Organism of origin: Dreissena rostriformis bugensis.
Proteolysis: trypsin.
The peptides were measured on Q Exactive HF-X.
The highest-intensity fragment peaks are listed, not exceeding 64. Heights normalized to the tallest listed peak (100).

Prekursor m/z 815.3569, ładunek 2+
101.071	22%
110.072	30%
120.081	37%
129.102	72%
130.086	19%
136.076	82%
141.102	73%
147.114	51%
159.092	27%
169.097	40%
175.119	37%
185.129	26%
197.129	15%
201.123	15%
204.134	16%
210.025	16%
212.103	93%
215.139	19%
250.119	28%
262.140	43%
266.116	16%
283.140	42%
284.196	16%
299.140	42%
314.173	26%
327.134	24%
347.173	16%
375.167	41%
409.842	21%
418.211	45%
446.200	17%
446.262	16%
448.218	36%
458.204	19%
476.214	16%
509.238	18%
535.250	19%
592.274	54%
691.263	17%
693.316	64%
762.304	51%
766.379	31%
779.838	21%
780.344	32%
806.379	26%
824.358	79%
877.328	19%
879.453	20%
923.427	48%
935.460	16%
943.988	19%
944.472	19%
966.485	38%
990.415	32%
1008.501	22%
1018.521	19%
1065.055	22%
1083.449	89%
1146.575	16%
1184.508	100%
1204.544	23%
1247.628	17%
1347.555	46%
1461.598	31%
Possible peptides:
- APNYTC[+57.0215]VMTGSWDK (firm, 99%)
Precursor error: +1.8 ppm
Share of listed intensity explained: 58%
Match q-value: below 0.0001
Protein match: mRNA export factor (DPMN_056770, A0A9D4CSB4)
Neutral mass: 1628.699 Da
Residues whose order the peaks leave open: none
Peak labels:
129.102 → y1-18
130.086 → y1-17
136.076 → Imm-Y
141.102 → a2
147.114 → y1
159.092 → Imm-W
169.097 → b2
212.103 → internal PN
262.140 → y2
266.116 → b3-17
283.140 → b3
375.167 → internal PNY
446.200 → b4
448.218 → y3
476.214 → internal PNYT
535.250 → y4
592.274 → y5
693.316 → y6
779.838 → y13(2+)
780.344 → y13(2+) iso1
824.358 → y7
923.427 → y8
1083.449 → y9
1184.508 → y10
1347.555 → y11
1461.598 → y12